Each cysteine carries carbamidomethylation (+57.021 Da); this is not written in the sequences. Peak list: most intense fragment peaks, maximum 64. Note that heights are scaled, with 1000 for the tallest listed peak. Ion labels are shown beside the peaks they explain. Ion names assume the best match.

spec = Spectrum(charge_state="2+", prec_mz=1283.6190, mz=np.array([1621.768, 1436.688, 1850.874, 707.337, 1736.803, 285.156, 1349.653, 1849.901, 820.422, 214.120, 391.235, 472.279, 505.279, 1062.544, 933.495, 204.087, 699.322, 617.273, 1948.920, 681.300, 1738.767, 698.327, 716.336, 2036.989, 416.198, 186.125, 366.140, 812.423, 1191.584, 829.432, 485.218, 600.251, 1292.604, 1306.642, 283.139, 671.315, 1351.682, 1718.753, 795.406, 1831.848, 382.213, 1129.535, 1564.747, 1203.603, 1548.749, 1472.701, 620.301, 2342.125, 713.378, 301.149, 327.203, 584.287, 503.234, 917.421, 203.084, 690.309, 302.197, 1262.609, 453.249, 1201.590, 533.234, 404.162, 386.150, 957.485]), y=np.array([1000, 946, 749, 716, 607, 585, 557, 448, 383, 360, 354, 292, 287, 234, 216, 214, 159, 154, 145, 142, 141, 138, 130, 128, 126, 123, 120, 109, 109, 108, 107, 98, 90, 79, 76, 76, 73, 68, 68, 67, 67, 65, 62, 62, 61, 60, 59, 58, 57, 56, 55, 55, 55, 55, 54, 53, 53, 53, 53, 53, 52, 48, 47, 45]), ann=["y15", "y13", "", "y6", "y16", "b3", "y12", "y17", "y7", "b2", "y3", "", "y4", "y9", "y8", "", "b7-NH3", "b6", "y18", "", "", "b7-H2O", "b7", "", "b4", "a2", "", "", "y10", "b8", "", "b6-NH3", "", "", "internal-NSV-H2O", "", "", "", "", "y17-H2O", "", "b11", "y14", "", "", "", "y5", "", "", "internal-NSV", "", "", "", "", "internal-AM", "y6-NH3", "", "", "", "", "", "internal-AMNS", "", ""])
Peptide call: NVAMNSVIN[Deamidated]GQSGTEEIISDNPFK at M+1
Assignment confidence: 0.90
PTMs: deamidation on N9 | Share of listed intensity explained: 72% | Source protein: Si:dkey-151j17.4 (lgals4, A0A0R4II06) | Species: Danio rerio | Measured neutral mass: 2565.223 Da (M+1 peak)

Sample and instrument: Biological source: Danio rerio. Sample conditions: material: regenerating mandible tissue. Enzyme: trypsin. Source instrument: Q Exactive HF. Multiply charged fragments may be listed at their singly charged m/z, since the data were charge-deconvoluted.